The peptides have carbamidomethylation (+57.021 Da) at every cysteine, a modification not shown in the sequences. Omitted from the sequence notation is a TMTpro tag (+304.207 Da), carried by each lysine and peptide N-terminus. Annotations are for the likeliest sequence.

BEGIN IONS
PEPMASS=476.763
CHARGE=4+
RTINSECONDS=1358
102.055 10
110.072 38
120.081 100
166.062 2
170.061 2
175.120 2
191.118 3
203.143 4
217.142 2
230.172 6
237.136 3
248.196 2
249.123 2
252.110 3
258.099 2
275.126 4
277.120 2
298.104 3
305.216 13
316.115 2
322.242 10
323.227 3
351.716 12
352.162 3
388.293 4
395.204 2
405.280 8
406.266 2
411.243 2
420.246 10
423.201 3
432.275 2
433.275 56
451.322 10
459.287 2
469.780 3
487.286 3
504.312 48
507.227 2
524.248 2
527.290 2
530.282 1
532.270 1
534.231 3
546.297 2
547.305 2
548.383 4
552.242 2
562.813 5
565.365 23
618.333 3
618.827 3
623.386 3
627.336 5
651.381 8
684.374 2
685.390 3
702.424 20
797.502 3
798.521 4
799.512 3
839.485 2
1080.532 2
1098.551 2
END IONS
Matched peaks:
* 451.322 = y1
* 565.365 = y2
* 702.424 = y3
* 351.716 = y3^2
* 839.485 = y4
* 420.246 = y4^2
* 469.780 = y5^2
* 527.290 = y6^2
* 562.813 = y7^2
* 627.336 = y8^2
* 433.275 = b1
* 504.312 = b2
* 651.381 = b3
* 618.333 = y8-H2O^2
* 618.827 = y8-NH3^2
* 487.286 = b2-NH3
* 405.280 = a1
* 623.386 = a3
* 237.136 = internal-VH
* 249.123 = internal-FE-CO
* 252.110 = internal-HN
* 275.126 = internal-HH
* 277.120 = internal-FE
* 298.104 = internal-EAD-H2O
* 316.115 = internal-EAD
* 352.162 = internal-DVH
* 423.201 = internal-ADVH
* 102.055 = imm(E)
* 110.072 = imm(H)
* 120.081 = imm(F)
* 305.216 = tag ion
Sequence: QAFEADVHHNK
Est. probability: 0.99
Calculated monoisotopic mass: 1903.0197 Da; Intensity explained: 82%; Bonds covered: 10 of 10; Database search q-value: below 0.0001; Protein: MAGUK p55 subfamily member 3 (Mpp3, O88910); Species: Mus musculus; Precursor neutral mass: 1903.023 Da

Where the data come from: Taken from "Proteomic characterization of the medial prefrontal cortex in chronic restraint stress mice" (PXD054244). The sample was taken from Mus musculus. Conditions of this sample: material: medial prefrontal cortex. Digested with trypsin. The measurements were made on Orbitrap Fusion Lumos.